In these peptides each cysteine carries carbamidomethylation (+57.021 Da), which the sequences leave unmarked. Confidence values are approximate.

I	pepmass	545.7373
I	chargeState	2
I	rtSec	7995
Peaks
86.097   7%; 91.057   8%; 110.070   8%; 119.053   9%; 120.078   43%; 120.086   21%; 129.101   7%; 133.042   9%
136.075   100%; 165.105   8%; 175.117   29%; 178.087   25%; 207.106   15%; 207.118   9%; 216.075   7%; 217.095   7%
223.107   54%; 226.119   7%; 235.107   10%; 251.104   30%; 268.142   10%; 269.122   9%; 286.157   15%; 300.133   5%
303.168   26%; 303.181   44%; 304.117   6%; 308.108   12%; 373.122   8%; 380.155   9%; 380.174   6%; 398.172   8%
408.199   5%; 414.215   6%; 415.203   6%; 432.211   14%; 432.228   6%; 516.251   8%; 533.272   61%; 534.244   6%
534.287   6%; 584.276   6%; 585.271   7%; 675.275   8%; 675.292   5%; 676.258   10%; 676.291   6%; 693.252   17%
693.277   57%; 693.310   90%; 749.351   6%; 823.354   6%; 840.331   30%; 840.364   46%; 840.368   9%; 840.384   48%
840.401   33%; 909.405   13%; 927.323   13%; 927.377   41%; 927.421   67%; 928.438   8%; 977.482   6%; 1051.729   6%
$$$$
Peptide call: YSFCTEQR
Probability correct: 0.99
Formula: C46H67N13O16S
Cleavages seen: 7 of 7
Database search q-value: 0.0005
Species: Xenopus laevis
Measured neutral mass: 1089.460 Da
Ion assignments: imm(F) = 120.078, imm(C(cam)) = 133.042, imm(Y) = 136.075, y1 = 175.117, int(SF-28) = 207.118, int(SF-18) = 217.095, a2 = 223.107, int(SF) = 235.107, b2 = 251.104, y2-17 = 286.157, y2 = 303.181, int(FC) = 308.108, b3-18 = 380.155, b3 = 398.172, y3-18 = 414.215, y3-17 = 415.203, y3 = 432.228, y4-17 = 516.251, y4 = 533.272, y5-18 = 675.292, y5-17 = 676.258, y5 = 693.310, y6-17 = 823.354, y6 = 840.368, y7-18 = 909.405, y7 = 927.421, y7 iso1 = 928.438

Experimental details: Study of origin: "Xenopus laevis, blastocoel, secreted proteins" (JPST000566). Origin (species): Xenopus laevis. The enzyme used for digestion was trypsin.